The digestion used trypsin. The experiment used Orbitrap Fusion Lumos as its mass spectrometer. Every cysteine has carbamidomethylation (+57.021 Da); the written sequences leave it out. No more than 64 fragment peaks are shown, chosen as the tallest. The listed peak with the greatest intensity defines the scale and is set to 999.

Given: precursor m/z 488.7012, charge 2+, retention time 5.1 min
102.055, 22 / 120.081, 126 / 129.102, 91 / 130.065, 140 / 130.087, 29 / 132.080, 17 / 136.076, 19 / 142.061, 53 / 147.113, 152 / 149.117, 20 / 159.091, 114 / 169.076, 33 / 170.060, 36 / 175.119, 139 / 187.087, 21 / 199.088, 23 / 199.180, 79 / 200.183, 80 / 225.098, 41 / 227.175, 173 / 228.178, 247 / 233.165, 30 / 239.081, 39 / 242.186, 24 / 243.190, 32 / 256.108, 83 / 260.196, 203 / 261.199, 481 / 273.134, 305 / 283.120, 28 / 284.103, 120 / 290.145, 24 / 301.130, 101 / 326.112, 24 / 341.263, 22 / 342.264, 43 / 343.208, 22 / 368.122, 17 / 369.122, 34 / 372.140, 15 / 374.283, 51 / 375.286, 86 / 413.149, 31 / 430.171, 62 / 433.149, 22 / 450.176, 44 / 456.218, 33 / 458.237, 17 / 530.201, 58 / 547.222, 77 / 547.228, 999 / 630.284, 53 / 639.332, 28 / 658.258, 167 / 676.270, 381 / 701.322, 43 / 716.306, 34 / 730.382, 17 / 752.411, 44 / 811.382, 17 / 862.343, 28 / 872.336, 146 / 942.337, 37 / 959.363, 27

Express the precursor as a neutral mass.
Mass (neutral) 975.388 Da, computed as (m/z − 1.00728) × 2.

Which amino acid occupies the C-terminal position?
The residue is arginine (R).

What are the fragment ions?
102.06  imm(E)
159.09  imm(W)
175.12  y1
273.13  a2
283.12  b2-H2O
284.10  b2-NH3
290.15  y2
301.13  b2
413.15  b3-NH3
430.17  b3
433.15  y3-NH3
450.18  y3
530.20  y4-NH3
547.23  y4
658.26  y5-H2O
676.27  y5
862.34  y6

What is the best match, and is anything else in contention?
NWEPCDR - confident

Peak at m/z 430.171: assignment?
Assignment for m/z 430.171: b3, i.e. the first 3 residues (NWE), charge 1+.

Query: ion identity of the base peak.
The annotation at m/z 547.228 is y4, which stands for the last 4 residues (PCDR), charge 1+.

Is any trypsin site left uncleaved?
None.